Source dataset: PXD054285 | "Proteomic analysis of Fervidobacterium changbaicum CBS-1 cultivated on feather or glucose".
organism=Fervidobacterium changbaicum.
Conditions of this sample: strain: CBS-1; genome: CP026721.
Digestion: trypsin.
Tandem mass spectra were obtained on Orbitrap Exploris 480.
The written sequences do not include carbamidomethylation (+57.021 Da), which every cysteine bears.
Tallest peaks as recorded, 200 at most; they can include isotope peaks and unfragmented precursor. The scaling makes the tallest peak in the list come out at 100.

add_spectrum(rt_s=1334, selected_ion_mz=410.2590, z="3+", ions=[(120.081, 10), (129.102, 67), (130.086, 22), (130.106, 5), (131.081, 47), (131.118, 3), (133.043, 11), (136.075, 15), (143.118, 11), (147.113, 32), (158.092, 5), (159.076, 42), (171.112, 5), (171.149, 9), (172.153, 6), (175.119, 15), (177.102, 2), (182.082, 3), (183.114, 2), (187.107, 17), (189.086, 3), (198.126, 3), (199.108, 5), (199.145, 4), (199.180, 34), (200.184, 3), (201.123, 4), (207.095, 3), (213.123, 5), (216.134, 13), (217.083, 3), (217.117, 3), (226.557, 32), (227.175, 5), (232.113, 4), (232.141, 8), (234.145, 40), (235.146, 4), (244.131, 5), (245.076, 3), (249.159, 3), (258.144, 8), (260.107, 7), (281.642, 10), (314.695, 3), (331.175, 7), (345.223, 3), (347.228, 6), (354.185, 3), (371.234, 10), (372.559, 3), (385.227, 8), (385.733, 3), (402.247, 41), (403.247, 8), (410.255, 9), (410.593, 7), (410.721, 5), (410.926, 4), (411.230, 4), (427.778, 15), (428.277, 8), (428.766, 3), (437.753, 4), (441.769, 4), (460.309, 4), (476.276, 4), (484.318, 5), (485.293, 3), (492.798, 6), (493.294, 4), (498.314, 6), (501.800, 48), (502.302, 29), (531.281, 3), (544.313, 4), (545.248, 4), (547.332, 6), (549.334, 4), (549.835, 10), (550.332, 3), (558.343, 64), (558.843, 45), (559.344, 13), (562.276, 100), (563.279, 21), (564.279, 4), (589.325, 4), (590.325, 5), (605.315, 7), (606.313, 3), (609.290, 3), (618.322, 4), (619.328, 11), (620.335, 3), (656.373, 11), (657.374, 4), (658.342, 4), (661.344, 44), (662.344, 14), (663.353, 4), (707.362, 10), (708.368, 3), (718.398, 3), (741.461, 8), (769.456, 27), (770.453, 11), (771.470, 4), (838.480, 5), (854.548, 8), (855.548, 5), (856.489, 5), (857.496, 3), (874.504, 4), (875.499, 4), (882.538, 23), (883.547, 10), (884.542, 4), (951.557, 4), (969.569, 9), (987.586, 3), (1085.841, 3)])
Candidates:
1. ILKREELLSK (prob. 99%)
Precursor mass error: +0.1 ppm; Intensity explained: 42%; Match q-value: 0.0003; Source protein: Ribonuclease Y (rny, A0AAE6CET6); Location: 93-102; Precursor neutral mass: 1227.755 Da
Ion assignments: [(147.113, "y1"), (234.145, "y2"), (347.228, "y3"), (460.309, "y4"), (718.398, "y6"), (874.504, "y7"), (437.753, "y7(2+)"), (501.800, "y8(2+)"), (558.343, "y9(2+)"), (227.175, "b2"), (769.456, "b6"), (385.227, "b6(2+)"), (882.538, "b7"), (441.769, "b7(2+)"), (498.314, "b8(2+)"), (129.102, "y1-H2O"), (130.086, "y1-NH3"), (216.134, "y2-H2O"), (217.117, "y2-NH3"), (856.489, "y7-H2O"), (492.798, "y8-H2O(2+)"), (549.334, "y9-H2O(2+)"), (199.180, "a2"), (741.461, "a6"), (854.548, "a7"), (130.106, "y1-H2O isotope"), (200.184, "a2 isotope"), (235.146, "y2 isotope"), (502.302, "y8(2+) isotope"), (558.843, "y9(2+) isotope"), (559.344, "y9(2+) 2nd isotope"), (770.453, "b6 isotope"), (855.548, "a7 isotope"), (857.496, "y7-H2O isotope"), (883.547, "b7 isotope")]